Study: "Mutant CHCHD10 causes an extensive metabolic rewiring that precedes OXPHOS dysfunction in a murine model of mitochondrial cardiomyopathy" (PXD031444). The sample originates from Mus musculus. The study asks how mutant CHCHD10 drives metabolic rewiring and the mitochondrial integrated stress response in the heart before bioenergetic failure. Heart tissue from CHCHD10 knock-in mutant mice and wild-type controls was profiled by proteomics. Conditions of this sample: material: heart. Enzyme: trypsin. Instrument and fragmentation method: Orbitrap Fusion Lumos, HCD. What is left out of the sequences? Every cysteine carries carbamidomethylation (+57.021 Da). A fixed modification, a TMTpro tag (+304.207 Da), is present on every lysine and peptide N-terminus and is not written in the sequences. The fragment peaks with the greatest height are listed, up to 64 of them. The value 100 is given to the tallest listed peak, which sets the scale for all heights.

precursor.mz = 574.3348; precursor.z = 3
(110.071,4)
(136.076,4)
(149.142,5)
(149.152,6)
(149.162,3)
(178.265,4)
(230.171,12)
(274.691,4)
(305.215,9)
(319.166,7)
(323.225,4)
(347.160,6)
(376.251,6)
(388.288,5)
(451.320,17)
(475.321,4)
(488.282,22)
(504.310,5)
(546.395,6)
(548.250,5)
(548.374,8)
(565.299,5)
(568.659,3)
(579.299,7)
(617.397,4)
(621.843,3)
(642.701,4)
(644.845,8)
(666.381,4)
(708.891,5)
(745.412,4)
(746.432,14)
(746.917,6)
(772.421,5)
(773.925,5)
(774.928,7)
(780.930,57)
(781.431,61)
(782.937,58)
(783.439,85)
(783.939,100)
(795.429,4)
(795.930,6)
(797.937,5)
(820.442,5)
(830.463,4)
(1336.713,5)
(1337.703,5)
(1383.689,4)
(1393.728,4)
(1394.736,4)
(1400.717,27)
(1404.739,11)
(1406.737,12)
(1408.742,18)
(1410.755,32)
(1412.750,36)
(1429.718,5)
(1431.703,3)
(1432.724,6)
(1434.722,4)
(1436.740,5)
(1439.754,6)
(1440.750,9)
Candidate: unassigned
Observed mass: 1719.983 Da